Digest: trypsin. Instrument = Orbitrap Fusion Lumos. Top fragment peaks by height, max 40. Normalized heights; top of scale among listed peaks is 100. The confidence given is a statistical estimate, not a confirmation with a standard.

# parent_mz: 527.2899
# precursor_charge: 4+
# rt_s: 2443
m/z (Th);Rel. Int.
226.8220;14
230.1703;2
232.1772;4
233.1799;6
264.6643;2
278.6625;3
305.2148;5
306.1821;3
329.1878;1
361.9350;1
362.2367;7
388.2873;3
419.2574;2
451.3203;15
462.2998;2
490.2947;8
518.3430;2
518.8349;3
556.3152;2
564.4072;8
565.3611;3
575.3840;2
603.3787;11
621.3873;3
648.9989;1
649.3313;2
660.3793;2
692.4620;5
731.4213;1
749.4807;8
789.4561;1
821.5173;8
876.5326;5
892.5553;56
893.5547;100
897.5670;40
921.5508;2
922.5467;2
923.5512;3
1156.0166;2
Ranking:
#1 [+304.2071]-GGHTFNTNLASHNK[+304.2071]: 0.90
Formula: C79[13C]14H146N24[15N]4O27
Monoisotopic mass: 2105.1263 Da
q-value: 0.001
Observed mass: 2105.130 Da
Order not fixed by the main ion series: F5-A10, S11-H12
Peak labels: 451.3203: y1, 565.3611: y2, 789.4561: y4, 362.2367: b1, 419.2574: b2, 556.3152: b3, 278.6625: b3++, 329.1878: b4++, 305.2148: intact tag